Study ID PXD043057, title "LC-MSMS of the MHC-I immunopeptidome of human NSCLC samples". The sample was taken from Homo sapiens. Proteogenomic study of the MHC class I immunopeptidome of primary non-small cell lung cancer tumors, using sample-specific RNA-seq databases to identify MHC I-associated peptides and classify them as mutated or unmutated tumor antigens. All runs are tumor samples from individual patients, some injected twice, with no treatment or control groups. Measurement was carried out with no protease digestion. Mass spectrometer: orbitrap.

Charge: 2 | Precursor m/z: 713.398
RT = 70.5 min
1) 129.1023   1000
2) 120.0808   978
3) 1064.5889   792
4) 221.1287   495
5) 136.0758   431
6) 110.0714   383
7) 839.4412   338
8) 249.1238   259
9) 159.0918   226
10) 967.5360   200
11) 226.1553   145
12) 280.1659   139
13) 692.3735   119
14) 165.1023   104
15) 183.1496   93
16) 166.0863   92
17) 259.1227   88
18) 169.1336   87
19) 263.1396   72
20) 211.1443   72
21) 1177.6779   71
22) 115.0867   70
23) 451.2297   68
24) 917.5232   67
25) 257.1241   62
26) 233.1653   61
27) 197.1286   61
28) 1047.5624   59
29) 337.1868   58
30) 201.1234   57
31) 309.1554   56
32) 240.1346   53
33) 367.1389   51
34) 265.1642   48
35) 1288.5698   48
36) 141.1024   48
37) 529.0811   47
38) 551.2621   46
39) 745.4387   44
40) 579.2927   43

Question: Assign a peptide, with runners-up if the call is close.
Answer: TFLPKFLERQF, 0.99

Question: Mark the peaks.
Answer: {"120.0808": "Imm-F", "166.0863": "y1", "183.1496": "internal-LP-CO", "211.1443": "internal-LP", "221.1287": "a2", "226.1553": "internal-PK", "249.1238": "b2", "579.2927": "y4", "692.3735": "y5", "839.4412": "y6", "967.5360": "y7", "1047.5624": "y8-NH3", "1064.5889": "y8", "1177.6779": "y9"}